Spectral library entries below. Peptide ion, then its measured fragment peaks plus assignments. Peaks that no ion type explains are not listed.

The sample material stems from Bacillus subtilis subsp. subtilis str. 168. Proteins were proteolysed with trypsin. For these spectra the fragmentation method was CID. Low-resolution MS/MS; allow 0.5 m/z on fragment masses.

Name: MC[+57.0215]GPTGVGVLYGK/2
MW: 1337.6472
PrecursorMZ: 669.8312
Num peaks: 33
204.1 5 y2
292.0 15 b2
349.1 8 b3
367.2 16 y3
480.3 17 y4
481.3 3 y4+i
524.4 8 y11^2
529.4 4 b5-H2O
579.5 4 y5
604.4 35 y12^2 or b6
636.4 34 y6
637.5 9 y6+i
660.8 22 precursor-H2O^2
685.4 8 b7-H2O
703.3 13 b7
735.5 7 y7
736.6 3 y7+i
792.7 14 y8
841.4 8 b9-H2O
859.4 12 b9
860.4 3 b9+i
893.5 4 y9
954.5 5 b10-H2O
972.6 13 b10
990.6 23 y10
991.7 3 y10+i
1047.6 100 y11
1048.7 19 y11+i
1117.5 3 b11-H2O
1135.6 15 b11
1136.7 5 b11+i
1192.7 4 b12
1207.6 4 y12
Confidence: 99%

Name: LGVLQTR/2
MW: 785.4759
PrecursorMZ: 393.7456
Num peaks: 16
143.2 3 a2
171.1 15 b2
175.1 4 y1
270.1 28 b3
276.2 16 y2
308.7 23 y5^2
355.3 12 a4
383.3 14 b4
384.8 33 precursor-H2O^2
404.3 55 y3
511.3 11 b5
517.4 100 y4
518.5 3 y4+i
616.4 40 y5
617.4 1 y5+i
673.4 46 y6
Confidence: 99%

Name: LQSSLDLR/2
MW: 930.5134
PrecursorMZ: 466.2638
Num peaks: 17
225.0 8 b2-NH3
242.1 21 b2
288.2 20 y2
329.1 4 b3
400.7 3 y7-H2O^2
403.3 4 y3
409.7 4 y7^2
457.3 63 precursor-H2O^2
516.3 3 y4
529.4 1 b5
603.3 9 y5
626.3 3 b6-H2O
627.2 1 b6-H2O+i
644.4 14 b6
672.5 3 y6-H2O
690.4 100 y6
691.4 3 y6+i
Confidence: 99%

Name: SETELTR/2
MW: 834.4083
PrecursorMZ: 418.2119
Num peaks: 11
175.1 3 y1
189.1 5 a2
217.0 15 b2
276.1 4 y2
318.2 3 b3
389.1 4 y3
409.2 100 precursor-H2O^2
518.3 6 y4
519.3 1 y4+i
619.4 46 y5
731.4 5 y6-NH3
Confidence: 99%

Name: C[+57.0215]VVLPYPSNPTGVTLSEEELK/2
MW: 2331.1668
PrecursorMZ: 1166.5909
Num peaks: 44
359.1 10 b3
444.4 4 a4
472.2 13 b4
473.3 3 b4+i
518.5 3 y4
569.3 3 b5
647.4 3 y5
704.4 5 a6
732.4 19 b6
734.5 7 y6
735.5 4 y6+i
752.4 2 y14^2
800.9 16 y15^2
801.5 8 a7
847.5 4 y7
931.2 100 y17^2
948.5 20 y8
949.5 6 y8+i
987.8 70 y18^2
1012.5 3 b9-H2O
1013.5 3 b9-NH3
1030.6 12 b9
1031.7 3 b9+i
1037.3 10 y19^2
1047.5 3 y9
1302.8 36 y12
1303.8 15 y12+i
1384.8 9 b13
1385.8 5 b13+i
1416.8 9 y13
1417.8 6 y13+i
1503.9 3 y14
1582.7 4 y15-H2O
1599.0 5 b15
1600.8 81 y15
1601.8 45 y15+i
1764.0 5 y16
1765.0 5 y16+i
1842.9 2 y17-H2O
1844.1 4 y17-NH3
1861.0 98 y17
1861.9 63 y17+i
1974.1 8 y18
1975.1 7 y18+i
Confidence: 99%

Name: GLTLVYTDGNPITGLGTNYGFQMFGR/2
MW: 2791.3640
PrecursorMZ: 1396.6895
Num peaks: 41
510.4 7 y4
748.7 5 b7
842.5 32 y7
843.5 9 y7+i
1005.7 24 y8
1034.6 7 b10
1119.6 21 y9
1120.6 12 y9+i
1131.6 6 b11
1195.8 9 y22-H2O^2
1220.7 24 y10
1221.7 7 y10+i
1244.8 19 b12
1245.9 7 b12+i
1259.7 6 y11-H2O
1277.7 100 y11
1278.9 61 y11+i
1327.8 6 b13-H2O
1328.8 8 b13-NH3
1345.8 17 b13
1368.5 8 y25^2
1447.9 75 y13
1449.0 18 y13+i
1498.0 23 b15-H2O
1515.9 28 b15
1517.0 11 b15+i
1530.8 9 y14-H2O
1548.9 76 y14
1549.9 37 y14+i
1573.1 7 b16
1657.0 10 b17-NH3
1662.1 10 y15
1740.9 8 y16-H2O
1741.9 11 y16-NH3
1759.0 92 y16
1760.1 67 y16+i
1769.9 7 b18-H2O
1873.0 9 y17
1930.1 11 y18
1931.2 12 y18+i
1951.1 5 b19
Confidence: 99%